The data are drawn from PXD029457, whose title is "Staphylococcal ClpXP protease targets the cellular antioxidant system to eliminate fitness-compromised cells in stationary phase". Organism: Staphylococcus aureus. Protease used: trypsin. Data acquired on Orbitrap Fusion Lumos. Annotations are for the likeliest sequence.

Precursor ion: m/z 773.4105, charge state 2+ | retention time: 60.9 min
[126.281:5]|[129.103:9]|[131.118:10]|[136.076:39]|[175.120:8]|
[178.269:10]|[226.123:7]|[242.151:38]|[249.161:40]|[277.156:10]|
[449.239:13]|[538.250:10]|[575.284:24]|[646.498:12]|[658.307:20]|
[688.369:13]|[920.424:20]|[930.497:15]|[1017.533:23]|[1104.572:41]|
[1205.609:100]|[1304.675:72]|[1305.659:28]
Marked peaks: 1205.609 is y11, 1304.675 is y12, 1104.572 is y10, 242.151 is b2, 575.284 is y5, 1017.533 is y9, 930.497 is y8, 688.369 is y6, 175.120 is y1
Possible identities:
1) IQVTSSEILGVEDR: secure, 99%
Chemical formula: C65H112N18O25
Precursor error: +1.2 ppm
Share of listed intensity explained: 59%
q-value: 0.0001
Peptide ends: one end was not made by the enzyme
Order not fixed by the main ion series: I1-Q2, E7-I8, G10-D13